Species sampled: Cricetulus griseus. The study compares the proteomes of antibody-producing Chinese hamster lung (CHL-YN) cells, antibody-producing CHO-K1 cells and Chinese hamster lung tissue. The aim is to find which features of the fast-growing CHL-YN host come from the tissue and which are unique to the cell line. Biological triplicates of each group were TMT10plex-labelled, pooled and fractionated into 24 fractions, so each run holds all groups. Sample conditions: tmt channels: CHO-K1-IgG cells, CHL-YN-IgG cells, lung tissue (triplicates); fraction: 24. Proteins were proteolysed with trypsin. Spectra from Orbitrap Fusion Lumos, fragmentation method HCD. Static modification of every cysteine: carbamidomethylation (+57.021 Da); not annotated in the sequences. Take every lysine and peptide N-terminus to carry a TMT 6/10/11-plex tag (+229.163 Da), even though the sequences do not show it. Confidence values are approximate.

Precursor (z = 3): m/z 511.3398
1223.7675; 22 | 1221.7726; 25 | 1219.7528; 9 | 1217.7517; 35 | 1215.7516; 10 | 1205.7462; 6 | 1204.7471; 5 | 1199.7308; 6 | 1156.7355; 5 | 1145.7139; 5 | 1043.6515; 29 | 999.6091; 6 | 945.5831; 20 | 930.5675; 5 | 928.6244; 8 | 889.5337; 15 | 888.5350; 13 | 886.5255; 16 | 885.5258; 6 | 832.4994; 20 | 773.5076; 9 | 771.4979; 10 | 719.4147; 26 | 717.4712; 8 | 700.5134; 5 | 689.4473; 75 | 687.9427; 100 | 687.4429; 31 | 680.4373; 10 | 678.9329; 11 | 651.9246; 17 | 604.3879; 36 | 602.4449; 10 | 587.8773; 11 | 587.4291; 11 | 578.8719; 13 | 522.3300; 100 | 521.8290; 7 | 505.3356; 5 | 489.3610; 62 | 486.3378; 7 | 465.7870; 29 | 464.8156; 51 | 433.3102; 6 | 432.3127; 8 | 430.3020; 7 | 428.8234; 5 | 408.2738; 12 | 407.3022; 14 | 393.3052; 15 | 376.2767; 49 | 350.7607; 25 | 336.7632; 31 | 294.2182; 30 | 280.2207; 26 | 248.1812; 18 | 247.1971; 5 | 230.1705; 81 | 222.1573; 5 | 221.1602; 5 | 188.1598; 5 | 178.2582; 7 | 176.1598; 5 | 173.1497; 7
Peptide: KLLDDIK (0.99)
Modified residues: only the fixed ones
Elemental formula: C62[13C]12H129N12[15N]3O18
Monoisotopic mass: 1530.9954 Da
Matched intensity: 46%
Measured neutral mass: 1530.998 Da
Annotated peaks: 376.28 -> y1, 489.36 -> y2, 604.39 -> y3, 719.41 -> y4, 832.50 -> y5, 945.58 -> y6, 587.43 -> b1, 294.22 -> b1++, 700.51 -> b2, 350.76 -> b2++, 407.30 -> b3++, 928.62 -> b4, 464.82 -> b4++, 1043.65 -> b5, 522.33 -> b5++, 1156.74 -> b6, 578.87 -> b6++, 505.34 -> precursor-H2O+++, 230.17 -> whole tag